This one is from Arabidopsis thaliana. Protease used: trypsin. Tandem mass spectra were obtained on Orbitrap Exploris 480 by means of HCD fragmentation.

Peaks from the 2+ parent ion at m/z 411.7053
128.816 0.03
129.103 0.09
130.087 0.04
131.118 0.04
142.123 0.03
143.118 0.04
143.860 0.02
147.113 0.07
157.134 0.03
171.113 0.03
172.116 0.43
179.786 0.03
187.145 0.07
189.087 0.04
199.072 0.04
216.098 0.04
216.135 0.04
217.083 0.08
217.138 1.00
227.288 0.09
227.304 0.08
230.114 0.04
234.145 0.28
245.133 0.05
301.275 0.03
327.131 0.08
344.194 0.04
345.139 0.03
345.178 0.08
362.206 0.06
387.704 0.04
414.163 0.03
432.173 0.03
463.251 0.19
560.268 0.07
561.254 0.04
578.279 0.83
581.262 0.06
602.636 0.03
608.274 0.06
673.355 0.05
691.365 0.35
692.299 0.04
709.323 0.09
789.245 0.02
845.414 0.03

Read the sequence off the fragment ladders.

The precursor m/z of 411.7053 at charge 2+ translates to a neutral mass of 821.396 Da.

y series read C-terminus first; origin at water plus a proton (19.018):
y1 147.113: +128.095 = K
y2 234.145: +87.032 = S
y3 362.206: +128.061 = Q
y4 463.251: +101.045 = T
y5 578.279: +115.028 = D
y6 691.365: +113.086 = L/I
From the final y ion to the whole peptide (MH+): 131.04 = M

With a calculated mass of 821.395 Da, MIDTQSK is the matched peptide. The steps do not tell L from I, so the letters chosen there are not shown by the ladders.

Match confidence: 0.99
Marked peaks: 147.113 is y(1) | 234.145 is y(2) | 362.206 is y(3) | 463.251 is y(4) | 578.279 is y(5) | 691.365 is y(6) | 245.133 is b(2) | 129.103 is y(1)-18 | 130.087 is y(1)-17 | 216.135 is y(2)-18 | 344.194 is y(3)-18 | 345.178 is y(3)-17 | 560.268 is y(5)-18 | 561.254 is y(5)-17 | 673.355 is y(6)-18 | 217.138 is a(2) | 189.087 is internal DT-28 | 199.072 is internal DT-18 | 216.098 is internal QS | 217.083 is internal DT | 230.114 is internal TQ | 327.131 is internal DTQ-18 | 345.139 is internal DTQ | 432.173 is internal DTQS